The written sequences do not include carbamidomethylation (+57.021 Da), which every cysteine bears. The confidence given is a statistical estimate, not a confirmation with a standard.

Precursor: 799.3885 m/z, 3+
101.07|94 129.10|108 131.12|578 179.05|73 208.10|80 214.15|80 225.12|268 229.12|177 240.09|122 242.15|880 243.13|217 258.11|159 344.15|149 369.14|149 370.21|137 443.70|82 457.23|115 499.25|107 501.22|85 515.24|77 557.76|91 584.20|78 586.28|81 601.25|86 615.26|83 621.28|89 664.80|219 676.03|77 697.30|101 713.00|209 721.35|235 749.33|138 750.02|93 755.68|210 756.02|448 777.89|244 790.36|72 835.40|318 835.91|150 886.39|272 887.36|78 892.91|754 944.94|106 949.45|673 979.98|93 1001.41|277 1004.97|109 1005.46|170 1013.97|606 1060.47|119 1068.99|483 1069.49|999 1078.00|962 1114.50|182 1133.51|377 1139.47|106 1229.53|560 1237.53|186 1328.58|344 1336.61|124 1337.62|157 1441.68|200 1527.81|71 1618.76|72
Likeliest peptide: LQQELDDLLVDLDHQRQSAC
Probability correct: 99%
Other contenders: none close
Error: -0.0 ppm
Explained intensity: 74%
Backbone bonds with an ion: 15 of 19
Protein match: Myosin-9 (MYH9, P35579)
Residues: 1418-1437
Neutral mass: 2395.144 Da
Assigned peaks: imm Q = 101.07 | y1 = 179.05 | a2 = 214.15 | b2-17 = 225.12 | int LD = 229.12 | int QE-18 = 240.09 | b2 = 242.15 | int EL = 243.13 | int QE = 258.11 | int LDD = 344.15 | b3 = 370.21 | y7(2+) = 443.70 | int LDDL = 457.23 | b4 = 499.25 | y8(2+) = 501.22 | y10(2+) = 615.26 | y5 = 621.28 | y11(2+) = 664.80 | y12(2+) = 721.35 | y6 = 749.33 | y13(2+) = 777.89 | y14(2+) = 835.40 | y7 = 886.39 | y15(2+) = 892.91 | y16(2+) = 949.45 | y8 = 1001.41 | y17-18(2+) = 1004.97 | y17-17(2+) = 1005.46 | y17(2+) = 1013.97 | y18-18(2+) = 1068.99 | y18-17(2+) = 1069.49 | y18(2+) = 1078.00 | y9 = 1114.50 | y19-17(2+) = 1133.51 | y10 = 1229.53 | y11 = 1328.58 | y12 = 1441.68

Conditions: Sample from Homo sapiens. Fragment ions were generated by HCD.